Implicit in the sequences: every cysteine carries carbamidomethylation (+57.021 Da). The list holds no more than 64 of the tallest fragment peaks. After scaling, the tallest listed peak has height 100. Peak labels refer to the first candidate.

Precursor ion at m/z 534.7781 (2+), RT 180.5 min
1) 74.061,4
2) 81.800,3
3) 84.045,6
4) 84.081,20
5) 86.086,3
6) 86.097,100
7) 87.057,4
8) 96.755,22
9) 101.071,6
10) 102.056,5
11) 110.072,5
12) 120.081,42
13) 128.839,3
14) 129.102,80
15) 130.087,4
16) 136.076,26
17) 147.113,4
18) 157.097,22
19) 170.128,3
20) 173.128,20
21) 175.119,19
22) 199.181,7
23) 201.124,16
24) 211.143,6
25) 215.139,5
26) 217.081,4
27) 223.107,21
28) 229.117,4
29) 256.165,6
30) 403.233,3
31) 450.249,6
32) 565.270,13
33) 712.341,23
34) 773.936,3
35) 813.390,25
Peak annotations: a2 = 129.102, imm. F = 120.081, y6 = 813.390, y5 = 712.341, b2 = 157.097, int VT-CO = 173.128, y1 = 175.119, int VT = 201.124, y4 = 565.270, b3 = 256.165, y3 = 450.249, imm. Q-NH3 = 84.045, imm. Q = 101.071, imm. T = 74.061
Putative IDs:
1. GVVTFDQFR [near certain, 99%]
PTMs: none | Precursor error: +1.5 ppm | Bonds covered: 6 of 8 | Precursor neutral mass: 1067.542 Da | Residues whose order the peaks leave open: G1-V2, Q7-F8

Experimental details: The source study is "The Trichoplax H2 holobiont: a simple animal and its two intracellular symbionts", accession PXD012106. The specimen is from Trichoplax sp. H2. The sample: material: whole animals. The protease used was trypsin. Note that the data were acquired on Q Exactive with HCD fragmentation.